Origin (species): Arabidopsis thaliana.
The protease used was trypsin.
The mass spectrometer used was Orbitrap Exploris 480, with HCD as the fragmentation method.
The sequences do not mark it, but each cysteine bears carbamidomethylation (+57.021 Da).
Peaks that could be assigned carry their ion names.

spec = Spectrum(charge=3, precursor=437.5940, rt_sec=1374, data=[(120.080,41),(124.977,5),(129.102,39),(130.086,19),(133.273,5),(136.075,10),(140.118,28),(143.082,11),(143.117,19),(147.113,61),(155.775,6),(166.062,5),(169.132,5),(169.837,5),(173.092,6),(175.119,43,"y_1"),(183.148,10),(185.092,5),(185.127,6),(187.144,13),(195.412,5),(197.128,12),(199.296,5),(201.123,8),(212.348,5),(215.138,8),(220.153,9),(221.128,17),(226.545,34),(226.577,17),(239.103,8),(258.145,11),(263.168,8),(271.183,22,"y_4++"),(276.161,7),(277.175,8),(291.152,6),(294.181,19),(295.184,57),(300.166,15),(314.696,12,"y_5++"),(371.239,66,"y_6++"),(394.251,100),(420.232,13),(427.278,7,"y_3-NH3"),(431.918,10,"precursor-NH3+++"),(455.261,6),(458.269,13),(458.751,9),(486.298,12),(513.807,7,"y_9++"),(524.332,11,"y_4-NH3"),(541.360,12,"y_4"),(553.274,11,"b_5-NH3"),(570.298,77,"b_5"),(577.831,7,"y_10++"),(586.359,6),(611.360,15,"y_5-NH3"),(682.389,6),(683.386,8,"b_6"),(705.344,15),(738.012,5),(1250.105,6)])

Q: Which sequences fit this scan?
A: RQAVDISPLRR, probability 99%

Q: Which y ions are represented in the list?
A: y1, y4, y5, y6, y9 and y10.